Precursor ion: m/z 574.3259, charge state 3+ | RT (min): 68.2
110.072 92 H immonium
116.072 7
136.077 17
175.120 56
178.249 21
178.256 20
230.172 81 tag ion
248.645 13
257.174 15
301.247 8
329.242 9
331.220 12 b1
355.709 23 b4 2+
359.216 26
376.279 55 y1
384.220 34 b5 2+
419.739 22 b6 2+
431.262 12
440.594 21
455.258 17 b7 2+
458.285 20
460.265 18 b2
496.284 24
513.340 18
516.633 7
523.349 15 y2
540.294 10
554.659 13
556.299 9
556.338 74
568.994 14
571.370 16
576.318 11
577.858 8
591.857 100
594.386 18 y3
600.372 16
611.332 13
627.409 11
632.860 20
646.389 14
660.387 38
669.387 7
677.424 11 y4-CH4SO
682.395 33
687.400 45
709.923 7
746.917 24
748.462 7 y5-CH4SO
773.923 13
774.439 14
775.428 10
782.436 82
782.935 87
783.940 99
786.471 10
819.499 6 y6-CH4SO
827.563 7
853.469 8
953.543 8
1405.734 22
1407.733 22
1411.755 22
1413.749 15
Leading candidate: (+229.16)-TEIHGAAAM(+15.99)AFK(+229.16)
ID confidence: confident
Mods: a TMT 6/10/11-plex tag on the N-terminus, oxidation on M9 and a TMT 6/10/11-plex tag on K12 | Calculated mass: 1719.9384 Da | Error: +10.2 ppm | Cleavages seen: 9 of 11 | Organism: Desulfitobacterium hafniense

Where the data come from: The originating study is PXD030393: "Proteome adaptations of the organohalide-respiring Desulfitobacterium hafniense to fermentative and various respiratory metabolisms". The sample is from Desulfitobacterium hafniense DCB-2. Recorded for this sample: strain: DCB-2; material: cells; extract: OFF-Gel peptide fraction; fraction: 09. Protease used: trypsin. Instrument and fragmentation method: Orbitrap Fusion Lumos, HCD.